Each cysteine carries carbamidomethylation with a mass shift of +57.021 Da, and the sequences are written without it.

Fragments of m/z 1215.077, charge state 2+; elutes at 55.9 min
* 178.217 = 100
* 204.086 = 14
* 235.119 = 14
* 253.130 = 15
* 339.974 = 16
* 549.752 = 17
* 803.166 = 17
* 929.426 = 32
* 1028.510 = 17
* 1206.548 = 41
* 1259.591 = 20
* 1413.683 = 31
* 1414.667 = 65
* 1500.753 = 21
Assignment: GKEEELQDVRDQLEQAQEER (tentative)
Precursor neutral mass: 2428.139 Da
Annotated peaks: {"1500.75": "y12+", "929.43": "b8+", "1028.51": "b9+", "1206.55": "precursor-NH3++"}

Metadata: Organism(s): Homo sapiens. Conditions of this sample: material: retinal pigment epithelium, organelle-enriched fraction; clinical group: no AMD (Minnesota Grading System stage 1). Peptides were produced with trypsin as the protease. MS/MS acquired on Orbitrap Fusion Lumos.